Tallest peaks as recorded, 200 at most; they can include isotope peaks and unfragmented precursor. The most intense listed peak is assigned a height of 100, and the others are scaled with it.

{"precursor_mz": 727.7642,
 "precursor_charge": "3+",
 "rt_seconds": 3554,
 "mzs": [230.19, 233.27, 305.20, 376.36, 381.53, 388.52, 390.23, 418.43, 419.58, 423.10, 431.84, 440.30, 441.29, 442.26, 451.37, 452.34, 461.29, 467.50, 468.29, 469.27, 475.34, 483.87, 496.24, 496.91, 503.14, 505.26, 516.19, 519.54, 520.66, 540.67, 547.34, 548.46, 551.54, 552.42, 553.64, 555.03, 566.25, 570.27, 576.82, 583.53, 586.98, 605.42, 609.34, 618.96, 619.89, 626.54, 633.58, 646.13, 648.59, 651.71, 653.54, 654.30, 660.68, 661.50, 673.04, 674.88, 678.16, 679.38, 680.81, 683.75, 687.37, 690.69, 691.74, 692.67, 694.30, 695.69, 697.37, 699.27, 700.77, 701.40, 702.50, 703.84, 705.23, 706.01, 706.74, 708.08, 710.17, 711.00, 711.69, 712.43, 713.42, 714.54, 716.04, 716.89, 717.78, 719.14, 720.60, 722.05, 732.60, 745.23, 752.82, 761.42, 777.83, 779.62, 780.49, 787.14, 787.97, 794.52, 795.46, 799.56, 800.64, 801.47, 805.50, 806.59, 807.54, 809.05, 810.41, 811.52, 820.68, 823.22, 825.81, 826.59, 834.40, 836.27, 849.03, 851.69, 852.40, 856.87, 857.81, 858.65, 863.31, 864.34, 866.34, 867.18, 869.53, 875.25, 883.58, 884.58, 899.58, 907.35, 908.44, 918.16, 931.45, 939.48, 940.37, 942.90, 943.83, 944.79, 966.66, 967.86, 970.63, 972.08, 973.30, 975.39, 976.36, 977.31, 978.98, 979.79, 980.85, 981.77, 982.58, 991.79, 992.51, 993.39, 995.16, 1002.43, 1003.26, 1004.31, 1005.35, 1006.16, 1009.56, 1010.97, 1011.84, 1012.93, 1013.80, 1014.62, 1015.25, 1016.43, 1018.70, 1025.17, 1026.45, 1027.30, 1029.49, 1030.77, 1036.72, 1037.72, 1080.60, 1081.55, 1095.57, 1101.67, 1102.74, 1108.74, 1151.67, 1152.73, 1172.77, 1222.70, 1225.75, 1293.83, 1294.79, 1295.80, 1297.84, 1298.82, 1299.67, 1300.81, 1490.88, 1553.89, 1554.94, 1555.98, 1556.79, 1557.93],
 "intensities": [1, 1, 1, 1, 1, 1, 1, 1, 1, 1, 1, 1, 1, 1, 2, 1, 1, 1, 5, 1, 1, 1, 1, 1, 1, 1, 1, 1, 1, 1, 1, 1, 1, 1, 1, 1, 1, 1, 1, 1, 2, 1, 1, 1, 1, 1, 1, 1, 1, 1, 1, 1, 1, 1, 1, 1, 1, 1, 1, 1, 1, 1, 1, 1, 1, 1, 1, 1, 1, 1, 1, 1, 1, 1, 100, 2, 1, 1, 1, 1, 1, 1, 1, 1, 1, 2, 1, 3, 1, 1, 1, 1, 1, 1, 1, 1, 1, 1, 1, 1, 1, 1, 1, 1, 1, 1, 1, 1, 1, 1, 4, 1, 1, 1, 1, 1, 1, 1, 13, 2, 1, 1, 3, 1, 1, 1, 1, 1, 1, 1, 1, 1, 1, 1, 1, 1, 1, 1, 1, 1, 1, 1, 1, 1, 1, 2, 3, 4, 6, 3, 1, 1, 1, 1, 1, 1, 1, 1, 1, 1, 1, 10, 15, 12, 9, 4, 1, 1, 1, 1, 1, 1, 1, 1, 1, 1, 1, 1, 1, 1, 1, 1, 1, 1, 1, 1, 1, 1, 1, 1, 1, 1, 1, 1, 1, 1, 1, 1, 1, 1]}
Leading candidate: (tmtpro)-YPLTTEAAM(ox)K(tmtpro)K(tmtpro)
Posterior probability: 90%
Modifications: a TMTpro tag on the N-terminus, oxidation on M9, a TMTpro tag on K10 and a TMTpro tag on K11; Formula: C80[13C]21H168N16[15N]6O27S; Theoretical neutral mass: 2180.2697 Da; Error: +0.5 ppm; Cleavages seen: 3 of 10; Protein: IP17216p (RpL23a, A1A6X4); Location: 192-202; Species: Drosophila melanogaster; Observed mass: 2180.271 Da; Order not shown by the fragments: P2-E6, A7-K10
Peak identities: y1 = 451.37 | y5++ = 586.98 | y10++ = 857.81 | b1 = 468.29 | b10++ = 866.34 | precursor-H2O+++ = 722.05 | y1 isotope = 452.34 | b1 isotope = 469.27

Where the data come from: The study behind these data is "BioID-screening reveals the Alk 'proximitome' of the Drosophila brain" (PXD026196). The origin of the sample is Drosophila melanogaster. Experimental condition: material: larval brain; extract: streptavidin pull-down of biotinylated proteins. The protease here was trypsin. The instrument in this experiment was Orbitrap Fusion Lumos; ions were fragmented by CID. The fragment scans are low resolution (about ±0.5 m/z).